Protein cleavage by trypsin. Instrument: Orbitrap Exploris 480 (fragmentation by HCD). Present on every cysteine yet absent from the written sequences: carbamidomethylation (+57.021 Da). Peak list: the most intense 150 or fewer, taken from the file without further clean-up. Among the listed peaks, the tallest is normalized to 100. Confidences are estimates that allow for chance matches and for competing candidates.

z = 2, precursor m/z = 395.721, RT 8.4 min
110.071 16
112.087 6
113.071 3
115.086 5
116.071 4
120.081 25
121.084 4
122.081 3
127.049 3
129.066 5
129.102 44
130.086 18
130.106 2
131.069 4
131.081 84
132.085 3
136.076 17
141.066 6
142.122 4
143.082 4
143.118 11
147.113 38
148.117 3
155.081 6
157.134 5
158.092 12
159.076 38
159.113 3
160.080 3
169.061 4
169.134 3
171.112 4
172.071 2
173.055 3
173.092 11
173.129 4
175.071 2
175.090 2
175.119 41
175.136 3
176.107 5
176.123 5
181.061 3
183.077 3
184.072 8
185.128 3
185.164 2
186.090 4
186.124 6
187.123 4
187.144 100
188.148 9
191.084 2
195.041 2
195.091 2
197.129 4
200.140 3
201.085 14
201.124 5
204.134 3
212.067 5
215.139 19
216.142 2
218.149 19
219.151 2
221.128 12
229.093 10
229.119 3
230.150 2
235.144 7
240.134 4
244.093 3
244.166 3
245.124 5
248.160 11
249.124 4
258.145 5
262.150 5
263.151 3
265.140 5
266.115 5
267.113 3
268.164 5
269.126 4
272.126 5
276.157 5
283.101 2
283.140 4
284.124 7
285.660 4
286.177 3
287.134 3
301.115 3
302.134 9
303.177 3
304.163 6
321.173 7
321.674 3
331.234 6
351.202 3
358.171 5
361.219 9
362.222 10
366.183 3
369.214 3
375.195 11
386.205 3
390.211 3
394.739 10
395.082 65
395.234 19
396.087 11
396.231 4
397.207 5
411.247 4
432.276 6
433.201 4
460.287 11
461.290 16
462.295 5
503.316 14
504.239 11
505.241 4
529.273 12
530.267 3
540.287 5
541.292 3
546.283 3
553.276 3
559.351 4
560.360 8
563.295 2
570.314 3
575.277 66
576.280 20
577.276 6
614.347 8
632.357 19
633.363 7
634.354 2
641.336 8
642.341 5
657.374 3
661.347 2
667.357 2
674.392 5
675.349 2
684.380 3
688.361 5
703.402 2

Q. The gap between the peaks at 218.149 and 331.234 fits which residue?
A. A difference of 113.085 is observed; it matches leucine or isoleucine (L/I), residue mass 113.084.

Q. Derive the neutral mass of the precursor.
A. M = (m/z − 1.00728) × 2 = 789.427 Da.

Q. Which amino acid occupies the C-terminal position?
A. Lysine (K)

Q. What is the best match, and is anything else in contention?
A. SAEATIAK
Confidence: 0.99
Close rivals: nothing close

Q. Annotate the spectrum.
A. y1-H2O+ (129.102); y1-NH3+ (130.086); y1-H2O+ isotope (130.106); a2+ (131.081); a2+ isotope (132.085); b2-H2O+ (141.066); y1+ (147.113); y1+ isotope (148.117); b2+ (159.076); b2+ isotope (160.080); y2-H2O+ (200.140); y2-NH3+ (201.124); y2+ (218.149); y2+ isotope (219.151); internal ATI-H2O (268.164); internal AEA (272.126); internal EAT-H2O (284.124); internal ATI (286.177); internal EAT (302.134); y3+ (331.234); y4+ (432.276); y5+ (503.316); y6-H2O+ (614.347); y6+ (632.357); y6+ isotope (633.363); y7+ (703.402)

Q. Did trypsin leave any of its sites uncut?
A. Missed cleavages: none.

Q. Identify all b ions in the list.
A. b2.

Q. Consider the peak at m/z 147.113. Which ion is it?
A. m/z 147.113 corresponds to y1+, i.e. the last residue (K), charge 1+.